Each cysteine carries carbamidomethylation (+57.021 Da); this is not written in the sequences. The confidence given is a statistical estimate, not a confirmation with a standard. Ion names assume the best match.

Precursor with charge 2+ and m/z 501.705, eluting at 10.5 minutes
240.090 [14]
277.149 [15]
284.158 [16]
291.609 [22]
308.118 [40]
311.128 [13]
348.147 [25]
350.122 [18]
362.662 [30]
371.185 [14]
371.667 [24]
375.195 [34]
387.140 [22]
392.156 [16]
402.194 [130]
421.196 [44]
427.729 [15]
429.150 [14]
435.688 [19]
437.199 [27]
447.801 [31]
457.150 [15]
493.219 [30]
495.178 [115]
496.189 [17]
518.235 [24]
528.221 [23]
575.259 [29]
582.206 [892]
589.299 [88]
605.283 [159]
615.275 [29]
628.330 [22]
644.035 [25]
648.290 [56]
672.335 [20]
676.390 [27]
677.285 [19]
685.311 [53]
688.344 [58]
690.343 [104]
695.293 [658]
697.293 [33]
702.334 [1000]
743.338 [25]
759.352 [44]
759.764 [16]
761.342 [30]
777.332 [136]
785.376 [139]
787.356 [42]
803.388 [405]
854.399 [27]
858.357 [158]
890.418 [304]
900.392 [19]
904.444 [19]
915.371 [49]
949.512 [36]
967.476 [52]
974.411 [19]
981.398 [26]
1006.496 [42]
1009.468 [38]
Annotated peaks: 495.178 y3 +CCR; 582.206 y4 +S; 291.609 y4++; 695.293 y5 +L; 348.147 y5++; 858.357 y6 +Y; 915.371 y7 +G; 308.118 b3 +SGY; 677.285 y5-H2O
Interpretation: SGYLSCCR, probability 99%
PTMs: only the fixed ones | Molecular formula: C39H63N13O14S2 | Calculated monoisotopic mass: 1001.4059 Da | Explained intensity: 35% | Protein match: Uncharacterized protein (PDIGIT_LOCUS14383, A0A9W4US69) | Location: 153-160 | Organism: Periconia digitata | Peptide ends: one end was not made by the enzyme | Stretches of unproven order: C6-R8

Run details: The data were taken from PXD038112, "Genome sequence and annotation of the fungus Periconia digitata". Sample source (organism): Periconia digitata. Mycelium ground in liquid nitrogen, sequential Tris/NaCl/urea/guanidine extraction, reduction, alkylation, trypsin digestion, C18 cleanup; nanoUHPLC timsTOF Pro PASEF DDA, Aurora C18 column, 57 min gradient. Recorded for this sample: strain: Y3 (CNCM I-4278); material: mycelium. The protein sample was treated with trypsin for digestion. Data were collected on timsTOF Pro.